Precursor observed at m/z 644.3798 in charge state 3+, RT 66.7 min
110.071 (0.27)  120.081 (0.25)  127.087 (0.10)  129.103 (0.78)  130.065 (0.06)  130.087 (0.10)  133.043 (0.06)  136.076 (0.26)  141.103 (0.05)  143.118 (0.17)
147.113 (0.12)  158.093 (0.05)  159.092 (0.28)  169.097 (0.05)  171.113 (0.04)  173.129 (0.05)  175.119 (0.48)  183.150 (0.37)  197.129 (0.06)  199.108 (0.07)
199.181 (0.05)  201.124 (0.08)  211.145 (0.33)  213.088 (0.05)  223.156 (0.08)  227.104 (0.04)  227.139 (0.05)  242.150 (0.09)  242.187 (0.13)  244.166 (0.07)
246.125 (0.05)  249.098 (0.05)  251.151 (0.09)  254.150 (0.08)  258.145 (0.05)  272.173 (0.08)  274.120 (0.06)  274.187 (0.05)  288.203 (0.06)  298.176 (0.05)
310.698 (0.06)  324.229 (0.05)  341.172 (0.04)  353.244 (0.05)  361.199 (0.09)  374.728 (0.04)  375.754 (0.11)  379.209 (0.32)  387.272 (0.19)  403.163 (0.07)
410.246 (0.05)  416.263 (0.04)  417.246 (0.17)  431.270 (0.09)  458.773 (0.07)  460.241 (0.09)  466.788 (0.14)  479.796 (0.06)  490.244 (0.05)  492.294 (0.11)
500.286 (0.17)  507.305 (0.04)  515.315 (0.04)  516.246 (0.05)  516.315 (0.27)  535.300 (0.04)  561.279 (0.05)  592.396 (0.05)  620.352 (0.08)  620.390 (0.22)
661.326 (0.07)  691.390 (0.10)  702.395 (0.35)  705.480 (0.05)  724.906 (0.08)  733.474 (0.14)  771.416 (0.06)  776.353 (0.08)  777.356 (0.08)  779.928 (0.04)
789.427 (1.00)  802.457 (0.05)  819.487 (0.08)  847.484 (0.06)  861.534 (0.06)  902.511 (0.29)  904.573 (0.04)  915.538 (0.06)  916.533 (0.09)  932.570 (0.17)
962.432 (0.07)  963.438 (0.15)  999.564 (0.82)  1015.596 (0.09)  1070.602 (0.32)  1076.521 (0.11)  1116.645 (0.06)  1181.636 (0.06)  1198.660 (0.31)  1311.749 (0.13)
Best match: LKLQHIQAPLSWELVR
Estimated confidence: 0.99
Mods: none
Elemental formula: C90H147N25O22
Mass error: +1.2 ppm
Intensity explained: 64%
Bond coverage: 13 of 15
Neutral mass: 1930.118 Da
Order not shown by the fragments: L1-K2, L3-Q4
Ion assignments: 175.119 is y1, 274.187 is y2, 387.272 is y3, 516.315 is y4, 702.395 is y5, 789.427 is y6, 902.511 is y7, 999.564 is y8, 500.286 is y8++, 1070.602 is y9, 1198.660 is y10, 1311.749 is y11, 724.906 is y12++, 242.187 is b2, 620.390 is b5, 310.698 is b5++, 733.474 is b6, 861.534 is b7, 431.270 is b7++, 932.570 is b8, 466.788 is b8++, 515.315 is b9++, 158.093 is y1-NH3, 771.416 is y6-H2O, 1181.636 is y10-NH3, 779.928 is y13-H2O++, 915.538 is b8-NH3, 592.396 is a5, 705.480 is a6, 904.573 is a8, 141.103 is internal-AP-CO, 169.097 is internal-AP, 173.129 is internal-LS-CO, 183.150 is internal-PL-CO, 201.124 is internal-LS, 211.145 is internal-PL, 223.156 is internal-HI-CO, 242.150 is internal-LQ, 246.125 is internal-SW-CO, 251.151 is internal-HI, 274.120 is internal-SW, 298.176 is internal-PLS, 379.209 is internal-LQH, 403.163 is internal-SWE, 492.294 is internal-LQHI, 507.305 is internal-KLQH, 516.246 is internal-LSWE, 110.071 is H immonium, 159.092 is W immonium

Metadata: This one is from Homo sapiens. The protease here was trypsin. MS/MS fragmentation: HCD.